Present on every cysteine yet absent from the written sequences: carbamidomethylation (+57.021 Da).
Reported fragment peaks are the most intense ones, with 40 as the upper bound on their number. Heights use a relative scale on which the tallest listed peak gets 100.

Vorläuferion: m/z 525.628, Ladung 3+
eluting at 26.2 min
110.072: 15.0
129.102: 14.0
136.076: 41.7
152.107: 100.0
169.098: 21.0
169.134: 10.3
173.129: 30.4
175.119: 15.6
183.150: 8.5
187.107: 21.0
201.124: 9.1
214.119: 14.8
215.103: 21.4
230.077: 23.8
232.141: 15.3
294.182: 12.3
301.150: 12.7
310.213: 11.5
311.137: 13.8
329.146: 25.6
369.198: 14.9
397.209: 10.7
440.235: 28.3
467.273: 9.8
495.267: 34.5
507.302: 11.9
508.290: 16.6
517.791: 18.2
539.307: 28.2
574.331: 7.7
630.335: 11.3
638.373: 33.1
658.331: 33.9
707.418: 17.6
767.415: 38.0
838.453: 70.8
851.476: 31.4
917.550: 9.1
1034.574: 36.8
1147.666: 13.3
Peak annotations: 110.072 [imm H] | 175.119 [y1] | 187.107 [a2] | 214.119 [internal-GGV] | 215.103 [b2] | 230.077 [internal-DGG] | 232.141 [y2] | 301.150 [a4] | 310.213 [internal-IK(+68.03)] | 311.137 [b4-H2O] | 329.146 [b4] | 369.198 [y3] | 397.209 [internal-K(+68.03)AE] | 440.235 [y4] | 517.791 [y9++] | 539.307 [y5] | 574.331 [y10++] | 638.373 [y6] | 767.415 [y7] | 838.453 [y8] | 1034.574 [y9] | 1147.666 [y10]
Proposed peptide: VDGGVIK(+68.03)AEVVAHGR 90%
Mods: crotonylation on K7 | Elemental formula: C69H115N21O21 | Calculated monoisotopic mass: 1573.8576 Da | Intensity explained: 54% | Bonds covered: 12 of 14 | Protein: Large ribosomal subunit protein bL21 (rplU, P0AG49) | Position in protein: 54-68 | Neutral mass: 1573.862 Da | Peptide ends: one end was not made by the enzyme | Stretches of unproven order: V1-D2

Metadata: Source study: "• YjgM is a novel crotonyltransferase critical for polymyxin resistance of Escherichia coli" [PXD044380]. The sample is from Escherichia coli. Sample conditions: material: whole-cell protein; genotype: wild type; extract: crotonyl-lysine peptide enrichment. The protease used was trypsin. Acquisition: HCD on Q Exactive.